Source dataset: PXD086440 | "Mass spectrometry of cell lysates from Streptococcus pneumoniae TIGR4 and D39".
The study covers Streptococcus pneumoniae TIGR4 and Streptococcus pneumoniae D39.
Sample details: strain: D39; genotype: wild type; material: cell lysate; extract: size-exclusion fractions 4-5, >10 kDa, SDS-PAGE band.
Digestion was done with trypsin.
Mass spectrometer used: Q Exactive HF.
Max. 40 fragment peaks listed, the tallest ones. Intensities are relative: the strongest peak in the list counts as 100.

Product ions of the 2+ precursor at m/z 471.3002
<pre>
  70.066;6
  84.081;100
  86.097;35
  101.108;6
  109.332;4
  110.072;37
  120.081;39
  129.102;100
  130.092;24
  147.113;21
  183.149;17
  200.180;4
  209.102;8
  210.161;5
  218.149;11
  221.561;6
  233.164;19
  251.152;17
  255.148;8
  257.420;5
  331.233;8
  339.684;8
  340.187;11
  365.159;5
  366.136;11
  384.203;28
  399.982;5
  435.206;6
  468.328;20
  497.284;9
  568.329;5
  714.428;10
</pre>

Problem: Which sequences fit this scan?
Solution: KVFVHLAK
Est. probability: 98%

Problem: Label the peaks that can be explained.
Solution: 129.102 -> y1-H2O, 84.081 -> immonium K-NH3, 120.081 -> immonium F, 110.072 -> immonium H, 86.097 -> immonium L/I, 384.203 -> int. FVH, 147.113 -> y1, 218.149 -> y2, 714.428 -> y6, 497.284 -> int. FVHL, 331.233 -> y3, 101.108 -> a1, 210.161 -> b2-H2O, 200.180 -> a2

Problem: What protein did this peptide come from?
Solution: Aspartyl/glutamyl-tRNA(Asn/Gln) amidotransferase subunit B (gatB, Q04M42, Streptococcus pneumoniae), residues 390 to 397.

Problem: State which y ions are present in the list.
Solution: y1, y2, y3 and y6.

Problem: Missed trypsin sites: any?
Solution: 1 left uncut: after K1.

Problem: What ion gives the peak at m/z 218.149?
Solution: Ion: y2. m/z: 218.149. Corresponds to the last 2 residues (AK), charge 1+.